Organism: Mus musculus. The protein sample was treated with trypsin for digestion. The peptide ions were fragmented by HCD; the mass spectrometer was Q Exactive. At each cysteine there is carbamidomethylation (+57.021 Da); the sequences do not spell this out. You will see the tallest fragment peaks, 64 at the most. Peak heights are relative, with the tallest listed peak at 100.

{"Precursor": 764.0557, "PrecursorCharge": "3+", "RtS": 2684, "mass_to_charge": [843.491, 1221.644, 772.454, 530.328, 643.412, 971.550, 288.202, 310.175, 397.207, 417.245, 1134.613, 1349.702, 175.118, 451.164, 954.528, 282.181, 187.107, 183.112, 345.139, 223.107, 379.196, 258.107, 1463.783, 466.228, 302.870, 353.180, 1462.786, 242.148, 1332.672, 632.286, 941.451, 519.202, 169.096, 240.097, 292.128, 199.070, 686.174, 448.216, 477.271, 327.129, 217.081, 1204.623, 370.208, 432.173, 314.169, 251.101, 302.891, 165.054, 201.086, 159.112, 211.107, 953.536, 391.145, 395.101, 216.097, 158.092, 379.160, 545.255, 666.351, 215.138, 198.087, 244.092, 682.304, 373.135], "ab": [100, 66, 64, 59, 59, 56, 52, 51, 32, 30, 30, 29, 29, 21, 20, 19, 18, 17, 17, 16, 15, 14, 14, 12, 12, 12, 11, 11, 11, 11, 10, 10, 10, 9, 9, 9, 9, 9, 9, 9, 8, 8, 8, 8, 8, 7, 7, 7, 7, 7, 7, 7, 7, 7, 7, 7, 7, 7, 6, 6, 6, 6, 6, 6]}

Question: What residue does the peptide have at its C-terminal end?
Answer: The residue is arginine (R).

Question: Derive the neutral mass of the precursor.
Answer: Neutral mass = 3 × (m/z − 1.00728) = 2289.145 Da.

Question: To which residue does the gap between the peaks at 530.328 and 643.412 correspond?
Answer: Gap 113.084: leucine or isoleucine (L/I), residue mass 113.084.

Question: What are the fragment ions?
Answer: 175.118 y1; 288.202 y2; 417.245 y3; 530.328 y4; 643.412 y5; 772.454 y6; 843.491 y7; 971.550 y8; 1134.613 y9; 1221.644 y10; 1349.702 y11; 1462.786 y12; 211.107 b2; 310.175 b3; 397.207 b4; 941.451 b9; 158.092 y1-NH3; 953.536 y8-H2O; 954.528 y8-NH3; 477.271 y8-H2O^2+; 1204.623 y10-NH3; 1332.672 y11-NH3; 666.351 y11-H2O^2+; 379.196 b4-H2O; 466.228 b5-H2O; 682.304 b7-H2O; 183.112 a2; 282.181 a3; 159.112 internal-VS-CO; 169.096 internal-VS-H2O; 187.107 internal-VS; 198.087 internal-QS-H2O; 199.070 internal-SE-H2O; 201.086 internal-AE; 216.097 internal-QS; 217.081 internal-SE; 223.107 internal-SY-CO; 240.097 internal-EQ-H2O; 242.148 internal-QL; 251.101 internal-SY; 258.107 internal-EQ; 292.128 internal-YQ; 314.169 internal-AEI; 327.129 internal-SEQ-H2O; 345.139 internal-SEQ; 370.208 internal-QLQ; 379.160 internal-QSY; 391.145 internal-SSSE; 432.173 internal-SSEQ; 1463.783 y12 isotope

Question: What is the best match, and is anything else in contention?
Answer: [-17.0265]-QVVSSSEQLQSYQAEIIELR, very high

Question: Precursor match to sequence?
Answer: Computed m/z 764.0569, giving -1.6 ppm error.

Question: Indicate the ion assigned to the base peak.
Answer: m/z 843.491 corresponds to y7, i.e. the last 7 residues (AEIIELR), charge 1+.

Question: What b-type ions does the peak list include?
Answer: b2, b3, b4 and b9.

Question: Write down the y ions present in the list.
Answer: y1, y2, y3, y4, y5, y6, y7, y8, y9, y10, y11 and y12.